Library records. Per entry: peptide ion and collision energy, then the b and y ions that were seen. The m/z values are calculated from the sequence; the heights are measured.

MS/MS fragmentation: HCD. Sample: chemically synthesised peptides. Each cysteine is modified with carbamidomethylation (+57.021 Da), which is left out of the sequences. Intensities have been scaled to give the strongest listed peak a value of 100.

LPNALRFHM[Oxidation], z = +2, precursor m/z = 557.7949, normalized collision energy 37
166.053 : 100 <y1>,
211.144 : 4 <b2>,
303.112 : 4 <y2>,
325.187 : 2 <b3>,
395.705 : 1 <y6 2+>,
396.224 : 7 <b4>,
450.181 : 1 <y3>,
452.727 : 5 <y7 2+>,
501.253 : 20 <y8 2+>,
606.282 : 4 <y4>,
665.409 : 2 <b6>,
719.366 : 7 <y5>,
790.403 : 9 <y6>,
812.478 : 2 <b7>,
904.446 : 18 <y7>,
1001.499 : 3 <y8>

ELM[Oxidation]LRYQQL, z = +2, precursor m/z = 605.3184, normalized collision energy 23
132.102 : 17 <y1>,
243.134 : 59 <b2>,
260.160 : 69 <y2>,
388.219 : 10 <y3>,
390.169 : 21 <b3>,
475.742 : 36 <b7 2+>,
484.255 : 30 <y7 2+>,
503.253 : 4 <b4>,
539.771 : 82 <b8 2+>,
540.797 : 6 <y8 2+>,
551.282 : 16 <y4>,
659.354 : 29 <b5>,
707.383 : 39 <y5>,
820.468 : 46 <y6>,
822.418 : 18 <b6>,
950.476 : 100 <b7>,
967.503 : 52 <y7>,
1078.535 : 13 <b8>

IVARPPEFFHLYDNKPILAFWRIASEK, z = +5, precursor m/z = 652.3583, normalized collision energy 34
147.113 : 45 <y1>,
213.160 : 31 <b2>,
220.653 : 3 <b4 2+>,
269.179 : 2 <b5 2+>,
276.155 : 10 <y2>,
284.197 : 2 <b3>,
363.187 : 24 <y3>,
382.227 : 2 <b7 2+>,
434.225 : 10 <y4>,
440.298 : 21 <b4>,
445.248 : 3 <y7 2+>,
455.761 : 5 <b8 2+>,
477.610 : 42 <y12 3+>,
518.782 : 15 <y8 2+>,
520.308 : 4 <y13 3+>,
547.309 : 8 <y5>,
554.301 : 27 <y9 2+>,
558.323 : 7 <y14 3+>,
596.665 : 2 <y15 3+>,
597.825 : 68 <b10 2+>,
609.990 : 2 <b15 3+>,
610.843 : 74 <y10 2+>,
642.340 : 7 <b16 3+>,
651.019 : 6 <y16 3+>,
654.367 : 21 <b11 2+>,
667.385 : 29 <y11 2+>,
680.035 : 2 <b17 3+>,
688.714 : 6 <y17 3+>,
703.410 : 10 <y6>,
715.911 : 100 <y12 2+>,
734.400 : 6 <y18 3+>,
735.898 : 8 <b12 2+>,
763.446 : 22 <b7>,
779.959 : 3 <y13 2+>,
783.423 : 5 <y19 3+>,
793.412 : 31 <b13 2+>,
832.446 : 3 <y20 3+>,
836.980 : 7 <y14 2+>,
850.433 : 22 <b14 2+>,
889.489 : 16 <y7>,
894.494 : 7 <y15 2+>,
910.515 : 15 <b8>,
914.481 : 11 <b15 2+>,
940.162 : 2 <y23 3+>,
976.025 : 12 <y16 2+>,
1019.549 : 3 <b17 2+>,
1032.568 : 8 <y17 2+>,
1036.557 : 19 <y8>,
1057.583 : 31 <b9>,
1107.595 : 25 <y9>,
1194.642 : 6 <b10>,
1220.679 : 25 <y10>,
1307.726 : 2 <b11>,
1333.763 : 4 <y11>,
1430.815 : 10 <y12>

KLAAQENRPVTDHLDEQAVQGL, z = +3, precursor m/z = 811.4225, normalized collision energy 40
132.102 : 100 <y1>,
189.123 : 58 <y2>,
242.186 : 22 <b2>,
313.223 : 24 <b3>,
317.182 : 22 <y3>,
384.261 : 10 <b4>,
512.319 : 5 <b5>,
641.362 : 10 <b6>,
662.354 : 63 <b12 2+>,
730.884 : 44 <b13 2+>,
755.405 : 5 <b7>,
787.426 : 10 <b14 2+>,
839.431 : 7 <y15 2+>,
844.939 : 42 <b15 2+>,
909.461 : 22 <b16 2+>,
911.506 : 13 <b8>,
973.490 : 11 <b17 2+>,
1107.627 : 5 <b10>,
1323.702 : 23 <b12>

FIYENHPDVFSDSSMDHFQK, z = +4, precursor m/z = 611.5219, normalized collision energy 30
147.113 : 31 <y1>,
261.160 : 37 <b2>,
275.171 : 11 <y2>,
280.153 : 11 <y4 2+>,
403.187 : 9 <y6 2+>,
422.240 : 15 <y3>,
446.703 : 9 <y7 2+>,
490.219 : 30 <y8 2+>,
547.732 : 4 <y9 2+>,
559.299 : 23 <y4>,
591.248 : 24 <y10 2+>,
630.941 : 9 <y16 3+>,
664.782 : 3 <y11 2+>,
673.955 : 18 <y17 3+>,
674.326 : 26 <y5>,
674.616 : 4 <b17 3+>,
675.312 : 12 <b11 2+>,
714.317 : 5 <y12 2+>,
728.309 : 100 <y18 3+>,
766.004 : 11 <y19 3+>,
805.366 : 21 <y6>,
820.357 : 44 <y14 2+>,
888.886 : 12 <y15 2+>,
892.398 : 25 <y7>,
979.430 : 29 <y8>,
1010.429 : 12 <y17 2+>,
1094.457 : 16 <y9>,
1181.489 : 19 <y10>

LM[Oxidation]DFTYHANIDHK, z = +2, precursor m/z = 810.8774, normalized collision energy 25
284.172 : 100 <y2>,
376.154 : 26 <b3>,
399.199 : 26 <y3>,
623.304 : 17 <y10 2+>,
626.326 : 18 <y5>,
680.818 : 21 <y11 2+>,
697.363 : 28 <y6>,
737.825 : 31 <b12 2+>,
754.335 : 15 <y12 2+>,
834.422 : 44 <y7>,
924.392 : 18 <b7>,
997.485 : 24 <y8>,
1098.533 : 22 <y9>,
1222.556 : 23 <b10>,
1245.601 : 11 <y10>,
1337.583 : 49 <b11>,
1360.628 : 32 <y11>

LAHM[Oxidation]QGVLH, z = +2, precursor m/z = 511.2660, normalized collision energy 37
156.077 : 100 <y1>,
269.161 : 15 <y2>,
322.187 : 18 <b3>,
419.205 : 11 <y7 2+>,
425.251 : 5 <y4>,
454.724 : 5 <y8 2+>,
654.303 : 5 <b6>,
753.371 : 5 <b7>

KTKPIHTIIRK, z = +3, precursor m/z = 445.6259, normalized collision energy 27
230.150 : 12 <b2>,
353.224 : 19 <b6 2+>,
384.248 : 12 <y6 2+>,
403.748 : 9 <b7 2+>,
416.298 : 14 <y3>,
489.316 : 59 <y8 2+>,
529.382 : 20 <y4>,
553.364 : 38 <y9 2+>,
594.882 : 23 <b10 2+>,
603.888 : 100 <y10 2+>,
630.430 : 59 <y5>,
767.489 : 13 <y6>,
977.625 : 17 <y8>

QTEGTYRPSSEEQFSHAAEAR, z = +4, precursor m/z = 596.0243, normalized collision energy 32
175.119 : 13 <y1>,
230.114 : 7 <b2>,
246.156 : 68 <y2>,
327.670 : 40 <y6 2+>,
371.186 : 19 <y7 2+>,
444.720 : 7 <y8 2+>,
446.236 : 34 <y4>,
508.749 : 15 <y9 2+>,
517.273 : 75 <y5>,
567.936 : 18 <y15 3+>,
573.270 : 7 <y10 2+>,
622.291 : 49 <y16 3+>,
654.332 : 41 <y6>,
655.973 : 26 <y17 3+>,
669.633 : 20 <b18 3+>,
674.980 : 100 <y18 3+>,
681.308 : 13 <y12 2+>,
717.995 : 52 <y19 3+>,
724.824 : 5 <y13 2+>,
741.364 : 46 <y7>,
751.677 : 20 <y20 3+>,
773.350 : 25 <y14 2+>,
888.432 : 26 <y8>

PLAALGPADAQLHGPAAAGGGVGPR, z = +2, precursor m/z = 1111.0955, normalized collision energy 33
175.119 : 7 <y1>,
211.144 : 20 <b2>,
272.172 : 5 <y2>,
282.181 : 33 <b3>,
329.193 : 8 <y3>,
353.218 : 54 <b4>,
466.302 : 19 <b5>,
485.283 : 5 <y5>,
523.324 : 6 <b6>,
542.305 : 6 <y6>,
552.289 : 4 <y13 2+>,
599.326 : 14 <y7>,
670.363 : 14 <y8>,
708.379 : 13 <y16 2+>,
741.400 : 6 <y9>,
806.441 : 13 <b9>,
812.437 : 3 <y10>,
849.937 : 41 <y19 2+>,
878.448 : 58 <y20 2+>,
909.490 : 37 <y11>,
934.990 : 32 <y21 2+>,
966.512 : 100 <y12>,
970.508 : 28 <y22 2+>,
1005.536 : 8 <b11>,
1006.027 : 25 <y23 2+>,
1062.569 : 8 <y24 2+>,
1103.570 : 63 <y13>,
1118.620 : 7 <b12>,
1216.655 : 27 <y14>,
1255.679 : 22 <b13>,
1312.701 : 10 <b14>,
1344.713 : 18 <y15>,
1415.750 : 32 <y16>,
1530.777 : 13 <y17>,
1601.814 : 5 <y18>,
1698.867 : 23 <y19>,
1755.889 : 38 <y20>

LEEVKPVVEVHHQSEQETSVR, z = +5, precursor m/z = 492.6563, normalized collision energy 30
175.119 : 37 <y1>,
243.134 : 46 <b2>,
274.187 : 20 <y2>,
361.219 : 98 <y3>,
372.177 : 18 <b3>,
462.267 : 100 <y4>,
471.245 : 7 <b4>,
512.290 : 6 <b9 2+>,
537.954 : 8 <b14 3+>,
580.969 : 23 <b15 3+>,
591.310 : 35 <y5>,
623.655 : 9 <b16 3+>,
762.912 : 8 <b13 2+>,
870.949 : 9 <b15 2+>

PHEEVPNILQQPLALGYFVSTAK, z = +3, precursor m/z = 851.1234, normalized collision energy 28
147.113 : 8 <y1>,
235.119 : 10 <b2>,
364.162 : 4 <b3>,
402.188 : 15 <b7 2+>,
406.230 : 7 <y4>,
458.730 : 31 <b8 2+>,
493.204 : 9 <b4>,
515.272 : 20 <b9 2+>,
579.301 : 21 <b10 2+>,
592.273 : 59 <b5>,
633.858 : 39 <y12 2+>,
643.330 : 33 <b11 2+>,
652.366 : 9 <y6>,
748.399 : 13 <b13 2+>,
783.917 : 15 <b14 2+>,
803.368 : 35 <b7>,
840.459 : 8 <b15 2+>,
872.451 : 56 <y8>,
916.452 : 54 <b8>,
980.549 : 12 <y18 2+>,
985.535 : 32 <y9>,
1029.536 : 37 <b9>,
1056.572 : 31 <y10>,
1157.595 : 24 <b10>,
1266.709 : 100 <y12>,
1285.654 : 29 <b11>,
1394.768 : 17 <y13>,
1522.826 : 8 <y14>

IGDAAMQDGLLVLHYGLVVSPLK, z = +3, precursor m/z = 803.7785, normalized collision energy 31
147.113 : 22 <y1>,
171.113 : 10 <b2>,
286.140 : 23 <b3>,
357.177 : 35 <b4>,
357.250 : 50 <y3>,
428.214 : 21 <b5>,
444.282 : 47 <y4>,
556.827 : 15 <y10 2+>,
613.369 : 14 <y11 2+>,
662.903 : 13 <y12 2+>,
719.445 : 13 <y13 2+>,
812.524 : 32 <y8>,
862.011 : 59 <y16 2+>,
926.041 : 100 <y17 2+>,
975.587 : 39 <y9>,
991.561 : 96 <y18 2+>,
1027.079 : 67 <y19 2+>,
1225.730 : 45 <y11>,
1324.799 : 31 <y12>,
1437.883 : 19 <y13>